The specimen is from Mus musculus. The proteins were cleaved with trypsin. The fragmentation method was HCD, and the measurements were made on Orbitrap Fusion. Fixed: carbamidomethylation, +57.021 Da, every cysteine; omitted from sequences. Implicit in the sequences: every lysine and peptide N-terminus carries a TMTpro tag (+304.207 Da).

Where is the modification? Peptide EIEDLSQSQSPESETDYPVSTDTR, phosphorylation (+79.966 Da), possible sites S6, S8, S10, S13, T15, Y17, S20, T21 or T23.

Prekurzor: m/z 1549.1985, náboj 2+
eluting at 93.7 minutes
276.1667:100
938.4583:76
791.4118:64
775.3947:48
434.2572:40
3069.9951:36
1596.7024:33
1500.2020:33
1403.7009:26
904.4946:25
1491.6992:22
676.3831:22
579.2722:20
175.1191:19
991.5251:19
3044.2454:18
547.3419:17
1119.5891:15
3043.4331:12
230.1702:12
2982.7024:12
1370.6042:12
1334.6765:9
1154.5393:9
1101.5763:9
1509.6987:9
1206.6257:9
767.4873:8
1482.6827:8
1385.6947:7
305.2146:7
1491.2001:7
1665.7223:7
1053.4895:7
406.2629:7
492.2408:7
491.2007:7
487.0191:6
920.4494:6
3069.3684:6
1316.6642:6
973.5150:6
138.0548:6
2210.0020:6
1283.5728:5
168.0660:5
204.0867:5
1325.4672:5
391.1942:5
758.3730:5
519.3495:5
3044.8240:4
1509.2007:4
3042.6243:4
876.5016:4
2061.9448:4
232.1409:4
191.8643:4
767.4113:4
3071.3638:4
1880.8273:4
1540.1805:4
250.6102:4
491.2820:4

Judged by b8 at 1206.6257 and b9 at 1334.6765, the fit is to S10 and not to S8. The site that agrees with y12 at 1370.6042 and y14 at 1596.7024 is S10 and not S13. ion(s): b6 at 991.5251, b7 at 1119.5891 and b9 at 1334.6765 | fits: S10 | does not fit: S6. It is on S10, making the peptide EIEDLSQSQS[Phospho]PESETDYPVSTDTR.

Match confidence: confident
Ion assignments: y1 175.1191, y2 276.1667, cleaved tag 305.2146, y3 391.1942, a1 406.2629, b1 434.2572, y4 492.2408, a2 519.3495, b2 547.3419, y5 579.2722, b3 676.3831, y7-NH3 758.3730, y7 775.3947, b4 791.4118, a5 876.5016, b5 904.4946, y8-H2O 920.4494, y8 938.4583, b6-H2O 973.5150, b6 991.5251, y9 1053.4895, b7-H2O 1101.5763, b7 1119.5891, y10 1154.5393, b8 1206.6257, y11 1283.5728, b9-H2O 1316.6642, b9 1334.6765, y12 1370.6042, b10-H3PO4 1403.7009, p-H3PO4++ 1500.2020, p-H2O++ 1540.1805, y14 1596.7024, y15-H3PO4 1665.7223, y17-H3PO4 1880.8273, b16-H3PO4 2061.9448